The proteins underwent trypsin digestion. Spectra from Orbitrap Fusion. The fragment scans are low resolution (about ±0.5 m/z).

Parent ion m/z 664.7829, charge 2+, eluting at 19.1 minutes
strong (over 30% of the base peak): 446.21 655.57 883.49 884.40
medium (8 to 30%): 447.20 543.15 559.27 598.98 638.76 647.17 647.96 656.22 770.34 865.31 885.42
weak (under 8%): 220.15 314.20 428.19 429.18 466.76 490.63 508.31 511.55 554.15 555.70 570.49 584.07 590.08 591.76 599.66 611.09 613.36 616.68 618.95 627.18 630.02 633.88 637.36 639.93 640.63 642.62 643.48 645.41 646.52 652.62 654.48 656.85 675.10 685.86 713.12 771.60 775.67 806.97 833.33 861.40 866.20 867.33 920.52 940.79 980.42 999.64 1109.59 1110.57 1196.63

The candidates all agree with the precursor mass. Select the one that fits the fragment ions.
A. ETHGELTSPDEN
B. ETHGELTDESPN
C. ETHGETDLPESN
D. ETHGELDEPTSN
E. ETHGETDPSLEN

ETHGETDLPESN, option C.

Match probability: 0.99
Interpreted peaks:
220.15  y2
428.19  y4-H2O
429.18  y4-NH3
446.21  y4
447.20  y4 isotope
554.15  b5
559.27  y5
598.98  b11^2+
637.36  b6-H2O
770.34  b7
865.31  b8-H2O
866.20  b8-H2O isotope
883.49  b8
884.40  b8 isotope
980.42  b9
1109.59  b10
1196.63  b11